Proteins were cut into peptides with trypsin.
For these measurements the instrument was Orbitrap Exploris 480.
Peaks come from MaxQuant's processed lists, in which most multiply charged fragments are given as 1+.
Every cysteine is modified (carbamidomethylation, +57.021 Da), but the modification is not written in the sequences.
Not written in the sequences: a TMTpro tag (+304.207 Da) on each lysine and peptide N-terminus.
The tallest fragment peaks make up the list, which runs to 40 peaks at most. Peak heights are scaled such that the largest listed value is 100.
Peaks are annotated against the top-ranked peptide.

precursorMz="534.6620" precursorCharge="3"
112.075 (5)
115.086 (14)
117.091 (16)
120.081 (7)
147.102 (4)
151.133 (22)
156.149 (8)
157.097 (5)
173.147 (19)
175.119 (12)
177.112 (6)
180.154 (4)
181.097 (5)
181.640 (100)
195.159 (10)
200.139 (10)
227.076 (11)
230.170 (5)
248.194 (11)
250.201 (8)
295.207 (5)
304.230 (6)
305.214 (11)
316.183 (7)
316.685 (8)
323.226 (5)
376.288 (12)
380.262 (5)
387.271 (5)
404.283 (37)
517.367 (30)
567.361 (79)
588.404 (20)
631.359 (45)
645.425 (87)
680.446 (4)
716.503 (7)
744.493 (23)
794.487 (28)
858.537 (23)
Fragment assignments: 175.119: y1; 387.271: y3; 631.359: y5; 316.183: y5++; 404.283: b1; 517.367: b2; 588.404: b3; 645.425: b4; 744.493: b5; 858.537: b6; 567.361: y5-CH4SO; 680.446: y6-CH4SO; 794.487: y7-CH4SO; 376.288: a1; 716.503: a5; 157.097: int. GV; 305.214: intact tag
Possible sequences:
1. VLAGVNLPM(ox)LVR [near certain]
Calculated monoisotopic mass: 1600.9659 Da
Error: -1.1 ppm
Intensity explained: 60%
Bond coverage: 9 of 11
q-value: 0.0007
Precursor neutral mass: 1600.964 Da
Order not shown by the fragments: P8-M9, L10-V11